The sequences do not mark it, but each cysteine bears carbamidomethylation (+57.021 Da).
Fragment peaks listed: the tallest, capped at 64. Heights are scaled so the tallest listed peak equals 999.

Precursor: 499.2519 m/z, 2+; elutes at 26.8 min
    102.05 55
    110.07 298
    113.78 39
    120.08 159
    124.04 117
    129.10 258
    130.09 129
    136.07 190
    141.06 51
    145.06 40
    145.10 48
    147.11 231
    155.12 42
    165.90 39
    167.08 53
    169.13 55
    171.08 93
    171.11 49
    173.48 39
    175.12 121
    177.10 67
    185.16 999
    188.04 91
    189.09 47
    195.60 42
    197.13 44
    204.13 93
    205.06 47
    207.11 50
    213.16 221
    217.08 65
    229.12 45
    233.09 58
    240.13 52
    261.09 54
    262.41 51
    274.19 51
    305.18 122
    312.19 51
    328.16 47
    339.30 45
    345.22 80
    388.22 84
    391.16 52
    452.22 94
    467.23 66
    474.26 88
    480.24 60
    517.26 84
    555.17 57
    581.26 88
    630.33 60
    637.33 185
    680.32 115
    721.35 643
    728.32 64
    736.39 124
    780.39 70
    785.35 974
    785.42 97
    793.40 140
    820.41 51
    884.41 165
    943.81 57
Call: LVGFEM[Oxidation]TGK 99%
Elemental formula: C44H72N10O14S | Monoisotopic mass: 996.4950 Da | Precursor mass error: -5.8 ppm | Explained intensity: 57% | Cleavages seen: 8 of 8 | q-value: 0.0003 | Source protein: Aminomethyltransferase (gcvT, A5FBH2) | Location: 291-299 | Order not fixed by the main ion series: none
Fragment ions:
ion	m/z
y1	147.11
y2	204.13
y3	305.18
y4	452.22
y5	581.26
y6	728.32
y7	785.35
y8	884.41
b2	213.16
y1-H2O	129.10
y1-NH3	130.09
y4-CH4SO	388.22
y5-CH4SO	517.26
y7-CH4SO	721.35
y8-CH4SO	820.41
a2	185.16
immonium E	102.05
immonium F	120.08

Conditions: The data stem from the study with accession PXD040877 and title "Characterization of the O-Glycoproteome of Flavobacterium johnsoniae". The sample comes from Flavobacterium johnsoniae UW101. Proteolysis: trypsin. Instrument used: Orbitrap Fusion Lumos.